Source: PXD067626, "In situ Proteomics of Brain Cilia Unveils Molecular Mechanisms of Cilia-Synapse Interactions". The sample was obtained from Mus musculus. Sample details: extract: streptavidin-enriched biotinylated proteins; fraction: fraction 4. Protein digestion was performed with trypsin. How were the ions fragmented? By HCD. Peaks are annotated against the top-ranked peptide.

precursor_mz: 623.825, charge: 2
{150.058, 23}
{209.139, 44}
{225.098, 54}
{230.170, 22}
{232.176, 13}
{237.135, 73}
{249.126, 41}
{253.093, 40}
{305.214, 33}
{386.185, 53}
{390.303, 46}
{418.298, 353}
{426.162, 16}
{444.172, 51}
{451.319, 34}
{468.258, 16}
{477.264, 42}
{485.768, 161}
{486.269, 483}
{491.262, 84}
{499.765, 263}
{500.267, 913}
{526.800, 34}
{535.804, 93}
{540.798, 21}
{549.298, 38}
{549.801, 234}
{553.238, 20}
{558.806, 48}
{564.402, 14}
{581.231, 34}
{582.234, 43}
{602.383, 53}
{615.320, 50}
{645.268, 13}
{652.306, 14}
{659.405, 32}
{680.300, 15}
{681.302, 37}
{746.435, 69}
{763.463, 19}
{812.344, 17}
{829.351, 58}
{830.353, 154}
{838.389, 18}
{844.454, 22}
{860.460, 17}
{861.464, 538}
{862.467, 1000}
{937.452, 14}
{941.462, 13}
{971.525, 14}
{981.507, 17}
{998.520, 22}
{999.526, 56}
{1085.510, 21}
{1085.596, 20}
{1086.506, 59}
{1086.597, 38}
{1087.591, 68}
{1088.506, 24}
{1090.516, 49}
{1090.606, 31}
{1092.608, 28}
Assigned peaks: y1 at 150.058, y2 at 249.126, cleaved tag at 305.214, y3 at 386.185, a1 at 390.303, b1 at 418.298, int PSGSD at 444.172, b7(2+) at 499.765, b8(2+) at 549.298, int PSGSDH at 581.231, b3 at 602.383, y6 at 645.268, b4 at 659.405, b5 at 746.435, y8 at 829.351, b6 at 861.464, b7 at 998.520
Putative IDs:
  [+304.2071]-LPSGSDHVM [high, 99%]
PTMs: a TMTpro tag on the N-terminus | Elemental formula: C47[13C]7H88N12[15N]2O17S | Calculated mass: 1245.6348 Da | Intensity explained: 28% | Bonds covered: 7 of 8 | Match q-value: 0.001 | Protein match: Neural cell adhesion molecule 1 (Ncam1, P13595) | Protein positions: 652-660 | Protein's organism: Mus musculus | Precursor neutral mass: 1245.635 Da